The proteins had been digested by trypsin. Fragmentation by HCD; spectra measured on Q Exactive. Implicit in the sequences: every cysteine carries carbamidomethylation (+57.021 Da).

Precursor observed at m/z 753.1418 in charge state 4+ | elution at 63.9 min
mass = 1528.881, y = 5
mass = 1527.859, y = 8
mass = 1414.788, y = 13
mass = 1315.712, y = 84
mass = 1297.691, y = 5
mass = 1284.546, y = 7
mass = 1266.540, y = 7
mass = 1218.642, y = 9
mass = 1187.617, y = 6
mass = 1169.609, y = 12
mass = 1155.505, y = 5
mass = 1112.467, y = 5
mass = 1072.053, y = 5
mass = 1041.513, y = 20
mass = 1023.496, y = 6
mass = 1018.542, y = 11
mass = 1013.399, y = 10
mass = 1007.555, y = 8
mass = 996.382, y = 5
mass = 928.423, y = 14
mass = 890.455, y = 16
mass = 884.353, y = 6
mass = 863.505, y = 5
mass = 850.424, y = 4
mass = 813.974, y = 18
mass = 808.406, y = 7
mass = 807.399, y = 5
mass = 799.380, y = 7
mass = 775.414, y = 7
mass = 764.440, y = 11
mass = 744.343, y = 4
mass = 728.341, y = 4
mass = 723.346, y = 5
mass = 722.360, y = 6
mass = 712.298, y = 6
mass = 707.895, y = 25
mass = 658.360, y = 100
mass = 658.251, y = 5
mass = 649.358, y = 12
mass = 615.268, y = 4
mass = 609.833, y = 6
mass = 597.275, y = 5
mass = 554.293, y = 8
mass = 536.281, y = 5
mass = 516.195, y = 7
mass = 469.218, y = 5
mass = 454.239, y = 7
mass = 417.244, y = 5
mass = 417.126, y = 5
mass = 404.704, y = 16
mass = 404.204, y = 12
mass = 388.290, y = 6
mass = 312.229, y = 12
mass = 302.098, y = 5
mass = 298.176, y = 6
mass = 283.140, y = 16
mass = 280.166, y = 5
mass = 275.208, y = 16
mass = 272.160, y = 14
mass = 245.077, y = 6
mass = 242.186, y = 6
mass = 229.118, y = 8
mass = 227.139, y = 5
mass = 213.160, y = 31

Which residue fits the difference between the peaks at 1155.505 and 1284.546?
That is a gap of 129.041, so it matches glutamate (E) (residue mass 129.043).

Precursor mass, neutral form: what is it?
Subtract 1.00728 from the m/z and multiply the result by 4: 3008.538 Da.

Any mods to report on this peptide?
Nope.

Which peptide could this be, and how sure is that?
1. VATPANWQDGDEVVIVPSLKDEEEIKK, probability 99%

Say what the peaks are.
- VI internal, 213.16
- EV internal, 229.12
- LK internal, 242.19
- DE internal, 245.08
- b3, 272.16
- y2, 275.21
- PSL-H2O internal, 280.17
- PAN internal, 283.14
- PSL internal, 298.18
- GDE internal, 302.10
- VVI internal, 312.23
- y3, 388.29
- DGDE internal, 417.13
- PANW internal, 469.22
- b6-H2O, 536.28
- b6, 554.29
- PANWQ internal, 597.28
- y10²⁺, 609.83
- y11-H2O²⁺, 649.36
- y11²⁺, 658.36
- y12²⁺, 707.90
- b7-H2O, 722.36
- b7-NH3, 723.35
- y13²⁺, 764.44
- y6, 775.41
- y14²⁺, 813.97
- b8-H2O, 850.42
- y15²⁺, 863.51
- y7, 890.46
- y8, 1018.54
- b11, 1155.51
- y10, 1218.64
- b12-H2O, 1266.54
- b12, 1284.55
- y11-H2O, 1297.69
- y11, 1315.71
- y12, 1414.79
- y13, 1527.86

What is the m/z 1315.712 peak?
The signal at m/z 1315.712 is annotated y11: the last 11 residues (PSLKDEEEIKK), charge 1+.